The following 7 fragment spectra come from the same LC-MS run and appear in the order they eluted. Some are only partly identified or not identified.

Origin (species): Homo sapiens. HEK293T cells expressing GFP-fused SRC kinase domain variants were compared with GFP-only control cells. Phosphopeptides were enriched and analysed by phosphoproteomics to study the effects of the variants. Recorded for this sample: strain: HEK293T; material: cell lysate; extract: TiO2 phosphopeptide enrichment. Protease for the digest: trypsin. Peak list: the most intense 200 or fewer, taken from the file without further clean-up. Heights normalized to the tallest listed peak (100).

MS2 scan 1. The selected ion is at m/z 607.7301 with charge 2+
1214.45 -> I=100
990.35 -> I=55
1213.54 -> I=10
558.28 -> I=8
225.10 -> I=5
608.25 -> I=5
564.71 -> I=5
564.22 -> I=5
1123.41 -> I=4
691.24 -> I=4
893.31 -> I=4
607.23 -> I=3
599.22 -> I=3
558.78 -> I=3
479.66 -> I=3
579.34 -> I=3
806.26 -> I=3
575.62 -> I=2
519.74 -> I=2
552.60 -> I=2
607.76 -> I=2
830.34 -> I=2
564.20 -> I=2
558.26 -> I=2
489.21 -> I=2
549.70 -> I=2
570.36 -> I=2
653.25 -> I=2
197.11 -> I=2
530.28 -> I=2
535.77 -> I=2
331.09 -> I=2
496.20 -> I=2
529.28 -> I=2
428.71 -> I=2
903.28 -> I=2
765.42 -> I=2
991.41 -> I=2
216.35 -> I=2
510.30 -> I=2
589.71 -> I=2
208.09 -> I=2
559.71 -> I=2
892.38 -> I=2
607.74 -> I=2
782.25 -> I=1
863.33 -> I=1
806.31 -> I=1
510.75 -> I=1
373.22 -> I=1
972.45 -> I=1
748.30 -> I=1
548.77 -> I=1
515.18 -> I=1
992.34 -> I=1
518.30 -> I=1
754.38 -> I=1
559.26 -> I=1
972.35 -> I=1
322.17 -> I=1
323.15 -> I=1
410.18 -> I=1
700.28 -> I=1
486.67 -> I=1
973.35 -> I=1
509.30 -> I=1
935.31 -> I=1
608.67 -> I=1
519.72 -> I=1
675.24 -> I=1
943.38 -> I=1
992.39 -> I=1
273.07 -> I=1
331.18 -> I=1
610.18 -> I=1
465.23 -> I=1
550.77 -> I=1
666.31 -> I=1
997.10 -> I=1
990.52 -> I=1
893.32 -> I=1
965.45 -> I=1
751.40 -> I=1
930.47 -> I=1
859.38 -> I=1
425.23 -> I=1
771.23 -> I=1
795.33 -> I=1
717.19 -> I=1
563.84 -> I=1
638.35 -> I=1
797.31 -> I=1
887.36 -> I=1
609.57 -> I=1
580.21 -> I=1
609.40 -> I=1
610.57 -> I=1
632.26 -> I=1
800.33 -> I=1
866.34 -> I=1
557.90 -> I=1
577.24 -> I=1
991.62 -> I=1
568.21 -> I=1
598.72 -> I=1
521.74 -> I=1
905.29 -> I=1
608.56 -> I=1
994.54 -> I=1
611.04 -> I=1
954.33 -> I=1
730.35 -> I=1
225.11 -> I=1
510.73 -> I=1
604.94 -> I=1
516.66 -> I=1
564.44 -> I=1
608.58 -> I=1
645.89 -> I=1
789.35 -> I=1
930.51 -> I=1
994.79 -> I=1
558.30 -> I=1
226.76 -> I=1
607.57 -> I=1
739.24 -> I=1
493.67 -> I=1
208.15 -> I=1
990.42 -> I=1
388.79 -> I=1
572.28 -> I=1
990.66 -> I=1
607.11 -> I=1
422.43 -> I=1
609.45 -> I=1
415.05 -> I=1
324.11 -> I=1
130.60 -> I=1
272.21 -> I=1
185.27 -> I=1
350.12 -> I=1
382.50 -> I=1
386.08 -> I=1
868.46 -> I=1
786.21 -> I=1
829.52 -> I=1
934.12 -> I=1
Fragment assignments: 691.24 -> y5, 806.26 -> y6 +D, 893.31 -> y7 +S, 990.35 -> y8 +P, 564.22 -> y9^2 +H, 225.10 -> b2 +SH, 653.25 -> b6, 797.31 -> b8 +SG, 972.35 -> y8-H2O, 486.67 -> y8-H2O^2, 197.11 -> a2, 598.72 -> parent-H2O^2, 599.22 -> parent-NH3^2, 1214.45 -> parent, 564.71 -> y9^2 M+1, 973.35 -> y8-H2O M+1
Putative IDs:
#1 SHPSDESGY(+79.97)R 95%
Mass error: +4.6 ppm
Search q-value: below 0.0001
Protein's organism: Homo sapiens
Neutral mass: 1213.446 Da

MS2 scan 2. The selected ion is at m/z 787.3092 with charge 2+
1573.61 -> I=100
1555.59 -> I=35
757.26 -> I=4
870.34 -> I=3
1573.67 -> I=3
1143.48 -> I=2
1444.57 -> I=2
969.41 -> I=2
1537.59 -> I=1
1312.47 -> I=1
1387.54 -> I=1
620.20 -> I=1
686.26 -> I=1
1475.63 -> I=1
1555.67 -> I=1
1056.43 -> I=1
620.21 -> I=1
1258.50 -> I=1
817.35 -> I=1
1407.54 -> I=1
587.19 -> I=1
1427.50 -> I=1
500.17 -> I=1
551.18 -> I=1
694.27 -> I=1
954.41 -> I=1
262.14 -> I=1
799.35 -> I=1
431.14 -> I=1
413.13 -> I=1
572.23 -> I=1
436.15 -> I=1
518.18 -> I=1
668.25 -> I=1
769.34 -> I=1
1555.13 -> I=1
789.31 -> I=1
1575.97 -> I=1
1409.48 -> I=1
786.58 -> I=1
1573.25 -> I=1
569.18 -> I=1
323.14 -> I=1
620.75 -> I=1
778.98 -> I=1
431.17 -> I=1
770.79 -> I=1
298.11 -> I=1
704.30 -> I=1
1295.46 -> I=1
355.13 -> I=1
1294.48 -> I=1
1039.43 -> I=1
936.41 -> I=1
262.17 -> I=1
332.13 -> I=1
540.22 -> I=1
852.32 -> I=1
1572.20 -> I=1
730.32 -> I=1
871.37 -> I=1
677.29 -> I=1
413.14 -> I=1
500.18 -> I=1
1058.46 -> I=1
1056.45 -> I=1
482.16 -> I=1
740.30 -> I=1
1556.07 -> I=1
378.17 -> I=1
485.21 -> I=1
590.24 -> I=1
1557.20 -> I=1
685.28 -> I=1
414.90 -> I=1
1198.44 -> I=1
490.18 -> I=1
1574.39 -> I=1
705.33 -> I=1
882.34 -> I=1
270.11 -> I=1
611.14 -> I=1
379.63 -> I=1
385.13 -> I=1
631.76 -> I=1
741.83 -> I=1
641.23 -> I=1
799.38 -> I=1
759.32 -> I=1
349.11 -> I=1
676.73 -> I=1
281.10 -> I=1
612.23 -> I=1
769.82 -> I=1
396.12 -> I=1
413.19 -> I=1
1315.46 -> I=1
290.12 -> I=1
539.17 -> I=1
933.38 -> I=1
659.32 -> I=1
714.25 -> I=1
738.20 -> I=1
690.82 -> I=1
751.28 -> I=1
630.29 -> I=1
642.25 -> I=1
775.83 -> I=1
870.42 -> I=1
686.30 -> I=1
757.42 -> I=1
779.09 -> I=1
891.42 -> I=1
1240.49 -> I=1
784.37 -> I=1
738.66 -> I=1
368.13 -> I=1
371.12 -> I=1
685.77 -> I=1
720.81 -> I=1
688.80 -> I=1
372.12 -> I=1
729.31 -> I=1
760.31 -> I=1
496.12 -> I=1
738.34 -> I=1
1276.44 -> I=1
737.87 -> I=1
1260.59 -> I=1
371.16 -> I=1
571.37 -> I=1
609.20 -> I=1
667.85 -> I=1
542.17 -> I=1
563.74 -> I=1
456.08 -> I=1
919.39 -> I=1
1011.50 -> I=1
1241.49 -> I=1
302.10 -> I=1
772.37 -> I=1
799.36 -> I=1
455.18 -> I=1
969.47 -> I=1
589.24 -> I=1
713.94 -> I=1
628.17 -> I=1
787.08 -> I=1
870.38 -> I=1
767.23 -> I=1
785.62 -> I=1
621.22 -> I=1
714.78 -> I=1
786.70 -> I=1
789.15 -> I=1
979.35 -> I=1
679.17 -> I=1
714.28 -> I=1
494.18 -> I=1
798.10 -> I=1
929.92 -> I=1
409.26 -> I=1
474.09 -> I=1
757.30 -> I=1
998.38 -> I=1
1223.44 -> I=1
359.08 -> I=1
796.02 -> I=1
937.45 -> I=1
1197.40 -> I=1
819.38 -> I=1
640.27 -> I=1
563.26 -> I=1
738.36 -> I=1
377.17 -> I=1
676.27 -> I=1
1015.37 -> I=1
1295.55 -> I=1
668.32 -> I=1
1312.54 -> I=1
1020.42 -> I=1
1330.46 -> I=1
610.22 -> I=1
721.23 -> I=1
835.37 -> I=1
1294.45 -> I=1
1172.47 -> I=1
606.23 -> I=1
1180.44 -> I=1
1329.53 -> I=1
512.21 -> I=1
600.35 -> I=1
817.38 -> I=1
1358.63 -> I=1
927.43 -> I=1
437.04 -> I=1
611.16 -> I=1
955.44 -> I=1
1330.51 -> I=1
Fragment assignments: 262.14 -> y2 +DK, 377.17 -> y3 +D, 620.20 -> y4 +Y(+79.97), 757.26 -> y5 +H, 870.34 -> y6 +I, 969.41 -> y7 +V, 485.21 -> y7^2, 1056.43 -> y8 +S, 1143.48 -> y9 +S, 1258.50 -> y10 +D, 1387.54 -> y11 +E, 694.27 -> y11^2, 1444.57 -> y12 +G, 431.14 -> b4, 518.18 -> b5 +S, 817.35 -> b8 +SVI, 954.41 -> b9 +H, 1312.47 -> b11 +Y(+79.97)D, 1427.50 -> b12 +D, 714.25 -> b12^2, 852.32 -> y6-H2O, 1240.49 -> y10-H2O, 620.75 -> y10-H2O^2, 685.28 -> y11-H2O^2, 298.11 -> b3-H2O, 413.13 -> b4-H2O, 500.17 -> b5-H2O, 587.19 -> b6-H2O, 686.26 -> b7-H2O, 799.35 -> b8-H2O, 936.41 -> b9-H2O, 1294.48 -> b11-H2O, 1409.48 -> b12-H2O, 490.18 -> a5, 1573.61 -> parent, 685.77 -> y11-H2O^2 M+1, 1241.49 -> y10-H2O M+1
Putative IDs:
#1 EGEDSSVIHY(+79.97)DDK 90%
Mass error: +3.6 ppm
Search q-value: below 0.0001
Protein's organism: Homo sapiens
Neutral mass: 1572.604 Da

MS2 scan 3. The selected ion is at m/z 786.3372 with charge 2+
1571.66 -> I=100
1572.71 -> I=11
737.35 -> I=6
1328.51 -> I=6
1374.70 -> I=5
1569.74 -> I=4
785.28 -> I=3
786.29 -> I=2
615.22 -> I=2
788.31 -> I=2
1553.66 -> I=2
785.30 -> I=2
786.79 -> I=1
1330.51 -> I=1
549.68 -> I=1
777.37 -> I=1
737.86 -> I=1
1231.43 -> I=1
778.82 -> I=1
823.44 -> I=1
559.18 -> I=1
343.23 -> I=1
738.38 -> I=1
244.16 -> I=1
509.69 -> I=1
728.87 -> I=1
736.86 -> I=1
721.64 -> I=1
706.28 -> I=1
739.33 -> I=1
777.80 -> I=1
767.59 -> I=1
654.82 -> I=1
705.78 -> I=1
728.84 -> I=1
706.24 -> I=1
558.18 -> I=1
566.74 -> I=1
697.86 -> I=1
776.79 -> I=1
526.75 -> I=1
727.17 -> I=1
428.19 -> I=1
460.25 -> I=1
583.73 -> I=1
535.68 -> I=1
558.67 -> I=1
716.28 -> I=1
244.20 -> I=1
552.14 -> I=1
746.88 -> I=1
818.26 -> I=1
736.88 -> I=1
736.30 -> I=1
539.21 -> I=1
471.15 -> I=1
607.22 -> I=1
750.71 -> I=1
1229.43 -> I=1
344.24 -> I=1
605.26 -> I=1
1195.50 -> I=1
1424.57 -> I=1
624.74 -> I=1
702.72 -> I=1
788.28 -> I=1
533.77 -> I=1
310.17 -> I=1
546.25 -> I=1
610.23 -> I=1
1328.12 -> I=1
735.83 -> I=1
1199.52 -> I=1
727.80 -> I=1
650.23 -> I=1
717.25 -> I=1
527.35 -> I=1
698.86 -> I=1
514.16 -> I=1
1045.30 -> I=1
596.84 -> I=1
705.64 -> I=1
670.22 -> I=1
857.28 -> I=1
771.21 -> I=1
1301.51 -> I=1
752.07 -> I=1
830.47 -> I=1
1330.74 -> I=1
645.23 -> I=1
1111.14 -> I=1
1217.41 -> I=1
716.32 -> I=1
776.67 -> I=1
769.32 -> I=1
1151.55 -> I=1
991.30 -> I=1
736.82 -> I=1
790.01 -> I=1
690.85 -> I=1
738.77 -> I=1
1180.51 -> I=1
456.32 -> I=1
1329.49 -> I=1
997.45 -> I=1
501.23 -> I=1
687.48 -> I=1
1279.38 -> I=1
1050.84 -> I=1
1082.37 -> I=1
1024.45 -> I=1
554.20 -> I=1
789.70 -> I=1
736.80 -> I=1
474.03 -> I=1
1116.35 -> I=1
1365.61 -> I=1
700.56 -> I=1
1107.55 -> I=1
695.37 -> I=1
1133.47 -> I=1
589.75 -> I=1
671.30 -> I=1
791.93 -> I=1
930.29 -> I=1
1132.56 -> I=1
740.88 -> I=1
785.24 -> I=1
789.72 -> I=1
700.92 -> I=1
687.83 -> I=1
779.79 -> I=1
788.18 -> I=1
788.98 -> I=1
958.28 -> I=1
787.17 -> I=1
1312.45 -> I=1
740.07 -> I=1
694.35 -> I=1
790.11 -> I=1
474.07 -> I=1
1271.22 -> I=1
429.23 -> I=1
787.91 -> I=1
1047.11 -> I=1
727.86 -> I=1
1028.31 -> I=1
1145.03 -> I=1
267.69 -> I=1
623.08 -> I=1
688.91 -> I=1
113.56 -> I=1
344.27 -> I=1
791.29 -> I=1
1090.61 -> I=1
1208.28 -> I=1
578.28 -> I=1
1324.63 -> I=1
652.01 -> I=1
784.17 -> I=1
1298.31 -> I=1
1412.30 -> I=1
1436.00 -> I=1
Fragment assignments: 244.16 -> y2 +PK, 343.23 -> y3 +V, 456.32 -> y4 +I, 527.35 -> y5 +A, 694.35 -> y6 +S(+79.97), 997.45 -> y9 +SSE, 1045.30 -> b8, 1116.35 -> b9 +A, 558.67 -> b9^2, 1229.43 -> b10 +I, 615.22 -> b10^2, 1328.51 -> b11 +V, 1180.51 -> y11-H3PO4, 558.18 -> b4-NH3, 1028.31 -> b8-NH3, 514.16 -> b8-H2O^2, 509.69 -> b9-H3PO4^2, 549.68 -> b9-H2O^2, 737.35 -> parent-H3PO4^2, 1571.66 -> parent, 737.86 -> parent-H3PO4^2 M+1
Putative IDs:
#1 HRNS(+79.97)SSES(+79.97)AIVPK 10%
#2 HRNSS(+79.97)SES(+79.97)AIVPK 10%
#3 HRNSSS(+79.97)ES(+79.97)AIVPK 10%
#4 HRNS(+79.97)SS(+79.97)ESAIVPK 10%
Same sequence; the site is what is uncertain.
Neutral mass: 1570.660 Da

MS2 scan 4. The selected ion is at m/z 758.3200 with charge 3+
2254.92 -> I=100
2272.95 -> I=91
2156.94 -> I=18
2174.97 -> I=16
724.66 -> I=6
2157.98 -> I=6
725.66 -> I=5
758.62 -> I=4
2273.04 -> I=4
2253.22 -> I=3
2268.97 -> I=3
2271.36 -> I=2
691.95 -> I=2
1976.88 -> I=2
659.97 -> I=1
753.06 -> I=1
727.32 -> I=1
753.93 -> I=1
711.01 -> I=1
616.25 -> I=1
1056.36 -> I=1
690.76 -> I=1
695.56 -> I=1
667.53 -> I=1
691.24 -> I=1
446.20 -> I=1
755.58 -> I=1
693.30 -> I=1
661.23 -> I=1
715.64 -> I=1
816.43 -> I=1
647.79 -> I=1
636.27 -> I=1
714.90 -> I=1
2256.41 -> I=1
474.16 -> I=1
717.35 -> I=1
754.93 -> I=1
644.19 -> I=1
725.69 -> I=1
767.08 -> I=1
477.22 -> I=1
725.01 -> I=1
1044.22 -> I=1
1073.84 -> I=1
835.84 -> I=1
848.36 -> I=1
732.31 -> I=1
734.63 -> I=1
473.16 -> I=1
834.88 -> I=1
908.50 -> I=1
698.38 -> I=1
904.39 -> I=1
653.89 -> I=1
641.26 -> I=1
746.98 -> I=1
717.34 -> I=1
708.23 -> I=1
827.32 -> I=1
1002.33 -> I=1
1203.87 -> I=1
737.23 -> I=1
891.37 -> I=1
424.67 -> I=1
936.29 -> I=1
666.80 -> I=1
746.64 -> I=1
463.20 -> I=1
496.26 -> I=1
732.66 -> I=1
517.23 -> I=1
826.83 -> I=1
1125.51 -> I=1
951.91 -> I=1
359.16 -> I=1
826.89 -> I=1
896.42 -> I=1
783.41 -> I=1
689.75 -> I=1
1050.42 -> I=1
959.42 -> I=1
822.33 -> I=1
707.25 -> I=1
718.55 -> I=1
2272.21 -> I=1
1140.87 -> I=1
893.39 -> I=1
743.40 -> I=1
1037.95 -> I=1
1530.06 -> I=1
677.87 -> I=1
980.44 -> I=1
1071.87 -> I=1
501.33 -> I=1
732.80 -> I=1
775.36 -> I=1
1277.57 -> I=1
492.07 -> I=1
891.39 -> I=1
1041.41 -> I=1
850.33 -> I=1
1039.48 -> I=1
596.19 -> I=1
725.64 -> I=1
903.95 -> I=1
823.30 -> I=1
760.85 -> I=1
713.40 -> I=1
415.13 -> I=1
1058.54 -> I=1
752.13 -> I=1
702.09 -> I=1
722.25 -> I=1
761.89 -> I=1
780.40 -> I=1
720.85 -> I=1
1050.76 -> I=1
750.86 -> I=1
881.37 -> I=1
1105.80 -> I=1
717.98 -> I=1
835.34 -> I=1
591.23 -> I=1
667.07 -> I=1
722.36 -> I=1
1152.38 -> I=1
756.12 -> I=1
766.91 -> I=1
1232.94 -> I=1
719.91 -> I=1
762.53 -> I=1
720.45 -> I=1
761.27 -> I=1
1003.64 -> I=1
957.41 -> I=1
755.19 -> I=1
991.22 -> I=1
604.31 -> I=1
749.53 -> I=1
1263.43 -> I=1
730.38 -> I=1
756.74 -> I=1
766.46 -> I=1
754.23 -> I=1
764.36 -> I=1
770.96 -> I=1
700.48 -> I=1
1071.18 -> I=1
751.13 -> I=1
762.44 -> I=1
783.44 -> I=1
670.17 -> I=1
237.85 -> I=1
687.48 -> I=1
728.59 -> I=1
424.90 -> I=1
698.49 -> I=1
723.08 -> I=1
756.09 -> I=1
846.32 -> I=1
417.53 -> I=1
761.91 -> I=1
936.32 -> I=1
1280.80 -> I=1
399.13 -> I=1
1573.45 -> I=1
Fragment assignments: 691.95 -> y17^3, 715.64 -> y18^3 +A, 957.41 -> b17-H2O^2, 1041.41 -> b18-NH3^2, 2272.95 -> parent
Putative IDs:
#1 QASDKDDRPFQGEDVENS(+79.97)R 40%
#2 QAS(+79.97)DKDDRPFQGEDVENSR 20%
Same sequence; the site is what is uncertain.
Neutral mass: 2271.938 Da

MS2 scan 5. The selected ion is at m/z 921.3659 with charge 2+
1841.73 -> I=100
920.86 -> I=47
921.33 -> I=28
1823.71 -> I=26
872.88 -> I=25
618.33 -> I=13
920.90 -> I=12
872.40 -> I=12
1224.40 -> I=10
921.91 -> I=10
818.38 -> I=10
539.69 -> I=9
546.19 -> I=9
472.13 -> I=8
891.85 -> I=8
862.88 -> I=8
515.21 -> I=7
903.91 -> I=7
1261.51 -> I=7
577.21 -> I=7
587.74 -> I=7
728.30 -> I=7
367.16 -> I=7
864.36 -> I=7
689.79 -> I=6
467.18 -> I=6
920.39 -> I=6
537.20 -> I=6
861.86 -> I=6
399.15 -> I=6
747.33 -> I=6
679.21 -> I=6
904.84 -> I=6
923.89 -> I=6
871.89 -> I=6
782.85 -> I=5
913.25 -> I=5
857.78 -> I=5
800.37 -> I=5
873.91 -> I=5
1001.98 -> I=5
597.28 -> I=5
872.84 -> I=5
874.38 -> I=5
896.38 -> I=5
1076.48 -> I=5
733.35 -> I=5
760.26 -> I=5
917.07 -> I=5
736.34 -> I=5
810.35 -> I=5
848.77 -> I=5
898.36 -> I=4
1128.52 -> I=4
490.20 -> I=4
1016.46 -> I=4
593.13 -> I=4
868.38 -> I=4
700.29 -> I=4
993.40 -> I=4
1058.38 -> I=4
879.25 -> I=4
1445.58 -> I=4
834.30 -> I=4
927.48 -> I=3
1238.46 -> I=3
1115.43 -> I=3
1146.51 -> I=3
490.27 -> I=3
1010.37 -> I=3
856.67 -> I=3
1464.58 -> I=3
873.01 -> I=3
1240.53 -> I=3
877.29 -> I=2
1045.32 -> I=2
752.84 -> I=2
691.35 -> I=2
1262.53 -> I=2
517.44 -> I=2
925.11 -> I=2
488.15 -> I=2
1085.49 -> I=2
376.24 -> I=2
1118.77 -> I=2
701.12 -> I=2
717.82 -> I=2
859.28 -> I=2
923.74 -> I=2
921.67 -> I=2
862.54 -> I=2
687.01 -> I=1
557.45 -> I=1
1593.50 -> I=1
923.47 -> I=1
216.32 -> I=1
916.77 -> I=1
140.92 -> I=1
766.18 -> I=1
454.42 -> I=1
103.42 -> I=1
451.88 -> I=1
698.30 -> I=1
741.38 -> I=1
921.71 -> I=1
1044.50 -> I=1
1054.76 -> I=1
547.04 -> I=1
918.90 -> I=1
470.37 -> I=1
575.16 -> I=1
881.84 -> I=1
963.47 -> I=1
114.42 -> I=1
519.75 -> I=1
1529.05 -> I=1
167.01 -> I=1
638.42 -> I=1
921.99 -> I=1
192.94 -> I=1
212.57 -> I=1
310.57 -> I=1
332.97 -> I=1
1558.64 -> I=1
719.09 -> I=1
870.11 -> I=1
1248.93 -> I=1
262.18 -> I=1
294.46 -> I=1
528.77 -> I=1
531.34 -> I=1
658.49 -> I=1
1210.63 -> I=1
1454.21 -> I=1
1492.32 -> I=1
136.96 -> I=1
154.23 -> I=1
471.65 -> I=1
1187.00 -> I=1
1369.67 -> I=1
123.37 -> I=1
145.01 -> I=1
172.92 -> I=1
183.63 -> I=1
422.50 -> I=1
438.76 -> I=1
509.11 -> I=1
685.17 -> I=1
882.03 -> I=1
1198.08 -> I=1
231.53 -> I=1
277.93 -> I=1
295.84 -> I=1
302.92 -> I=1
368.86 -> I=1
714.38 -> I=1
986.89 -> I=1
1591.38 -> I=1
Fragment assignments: 490.27 -> y4, 618.33 -> y5 +Q, 733.35 -> y6 +D, 1261.51 -> y10, 467.18 -> b4, 728.30 -> b6 +NF, 1224.40 -> b10, 1016.46 -> y9-H3PO4, 1445.58 -> y12-NH3, 747.33 -> y13-H3PO4^2, 877.29 -> b7-H2O, 896.38 -> b8-H3PO4, 700.29 -> a6, 1841.73 -> parent
Putative IDs:
#1 YSESNFS(+79.97)VDDQDLSR 90%
Mass error: +1.1 ppm
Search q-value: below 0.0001
Protein's organism: Homo sapiens
Neutral mass: 1840.717 Da

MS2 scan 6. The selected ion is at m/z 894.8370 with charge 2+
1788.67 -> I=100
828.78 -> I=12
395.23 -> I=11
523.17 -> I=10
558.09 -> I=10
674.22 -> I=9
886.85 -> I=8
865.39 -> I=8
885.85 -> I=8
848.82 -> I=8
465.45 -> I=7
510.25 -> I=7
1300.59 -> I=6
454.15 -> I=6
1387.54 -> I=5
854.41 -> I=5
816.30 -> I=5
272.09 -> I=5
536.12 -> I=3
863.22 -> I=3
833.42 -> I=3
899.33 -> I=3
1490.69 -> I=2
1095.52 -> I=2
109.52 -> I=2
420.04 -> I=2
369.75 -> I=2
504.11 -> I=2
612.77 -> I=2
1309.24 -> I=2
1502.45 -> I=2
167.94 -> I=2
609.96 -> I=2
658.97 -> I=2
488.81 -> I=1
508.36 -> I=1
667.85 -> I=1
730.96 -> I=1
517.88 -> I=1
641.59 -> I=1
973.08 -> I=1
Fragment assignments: 395.23 -> y3 +FTK, 510.25 -> y4 +D, 854.41 -> y7 +VNM, 674.22 -> b7-H3PO4, 885.85 -> parent-H2O^2, 1788.67 -> parent
Putative IDs:
#1 EADSSS(+79.97)DYVNMDFTK 35%
#2 EADSS(+79.97)SDYVNMDFTK 20%
#3 EADSSSDY(+79.97)VNMDFTK 20%
#4 EADS(+79.97)SSDYVNMDFTK 15%
Same sequence; the site is what is uncertain.
Protein's organism: Homo sapiens
Neutral mass: 1787.659 Da

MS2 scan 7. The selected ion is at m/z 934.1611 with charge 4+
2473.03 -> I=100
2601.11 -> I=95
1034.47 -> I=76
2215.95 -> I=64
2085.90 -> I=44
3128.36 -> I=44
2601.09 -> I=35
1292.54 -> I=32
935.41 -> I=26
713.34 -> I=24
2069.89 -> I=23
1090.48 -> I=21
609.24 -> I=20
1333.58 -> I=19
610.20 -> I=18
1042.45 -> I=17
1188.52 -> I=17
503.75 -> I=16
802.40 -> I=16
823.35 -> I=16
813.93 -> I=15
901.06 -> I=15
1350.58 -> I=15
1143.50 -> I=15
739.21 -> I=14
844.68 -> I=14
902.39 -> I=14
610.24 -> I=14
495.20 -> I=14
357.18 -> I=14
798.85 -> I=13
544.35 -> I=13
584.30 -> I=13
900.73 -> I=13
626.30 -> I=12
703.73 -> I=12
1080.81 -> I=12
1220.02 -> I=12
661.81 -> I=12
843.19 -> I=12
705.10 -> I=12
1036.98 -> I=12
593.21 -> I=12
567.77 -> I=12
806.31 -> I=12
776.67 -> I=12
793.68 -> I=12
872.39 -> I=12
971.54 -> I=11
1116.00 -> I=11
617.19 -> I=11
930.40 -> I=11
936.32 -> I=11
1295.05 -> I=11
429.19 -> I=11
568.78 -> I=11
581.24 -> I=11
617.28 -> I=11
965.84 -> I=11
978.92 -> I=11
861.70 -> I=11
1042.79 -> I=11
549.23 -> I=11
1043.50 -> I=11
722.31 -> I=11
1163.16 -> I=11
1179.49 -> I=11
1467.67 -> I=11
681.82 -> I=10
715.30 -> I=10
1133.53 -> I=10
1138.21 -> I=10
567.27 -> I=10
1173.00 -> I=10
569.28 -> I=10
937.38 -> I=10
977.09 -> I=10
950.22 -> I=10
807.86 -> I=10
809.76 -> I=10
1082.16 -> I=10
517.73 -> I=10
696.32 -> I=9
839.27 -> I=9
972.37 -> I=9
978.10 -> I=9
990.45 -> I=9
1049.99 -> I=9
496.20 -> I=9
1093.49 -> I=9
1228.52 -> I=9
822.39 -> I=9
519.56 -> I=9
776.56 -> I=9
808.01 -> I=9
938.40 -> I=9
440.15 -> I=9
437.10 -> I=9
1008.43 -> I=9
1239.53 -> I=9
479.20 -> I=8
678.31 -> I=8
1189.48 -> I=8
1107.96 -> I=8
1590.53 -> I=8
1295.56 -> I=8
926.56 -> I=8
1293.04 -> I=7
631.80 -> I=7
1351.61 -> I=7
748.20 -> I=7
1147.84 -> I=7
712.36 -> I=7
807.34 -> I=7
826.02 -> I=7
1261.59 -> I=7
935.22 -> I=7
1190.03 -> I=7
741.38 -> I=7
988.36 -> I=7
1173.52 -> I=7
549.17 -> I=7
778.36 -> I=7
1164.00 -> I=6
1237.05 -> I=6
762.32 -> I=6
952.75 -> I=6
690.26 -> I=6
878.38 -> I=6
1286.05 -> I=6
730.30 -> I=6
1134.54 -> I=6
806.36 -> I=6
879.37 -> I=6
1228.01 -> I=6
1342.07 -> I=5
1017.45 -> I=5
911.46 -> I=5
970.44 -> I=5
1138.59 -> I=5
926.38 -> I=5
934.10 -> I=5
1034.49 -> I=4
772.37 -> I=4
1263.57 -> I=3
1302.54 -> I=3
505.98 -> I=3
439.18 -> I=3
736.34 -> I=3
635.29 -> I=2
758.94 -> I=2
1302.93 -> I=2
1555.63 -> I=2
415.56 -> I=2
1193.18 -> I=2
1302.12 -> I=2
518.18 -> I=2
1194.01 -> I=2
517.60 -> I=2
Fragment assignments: 544.35 -> y5, 807.86 -> y14^2, 978.92 -> y17^2 +DNL, 2085.90 -> y18 +E, 1107.96 -> y19^2 +E, 2473.03 -> y21 +EE, 2601.09 -> y22 +Q, 1350.58 -> y23^2 +V, 900.73 -> y23^3, 952.75 -> y25^3 +GV, 1042.45 -> y28^3 +PTA, 495.20 -> b4, 609.24 -> b5 +N, 807.34 -> b7 +PT, 878.38 -> b8 +A, 1034.47 -> b10 +GV, 1133.53 -> b11 +V, 1261.59 -> b12 +Q, 1467.67 -> y13-H2O, 798.85 -> y14-H2O^2, 1164.00 -> y20-NH3^2, 1228.01 -> y21-H2O^2, 1228.52 -> y21-NH3^2, 1292.54 -> y22-NH3^2, 1342.07 -> y23-NH3^2, 1017.45 -> b10-NH3, 581.24 -> a5, 496.20 -> b4 M+1, 610.24 -> b5 M+1, 901.06 -> y23^3 M+1, 1134.54 -> b11 M+1, 1293.04 -> y22-NH3^2 M+1
Putative IDs:
#1 YMAENPTAGVVQEEEEDNLEY(+79.97)DSDGNPIAPTKK 90%
Mass error: +3.4 ppm
Protein's organism: Homo sapiens
Neutral mass: 3732.615 Da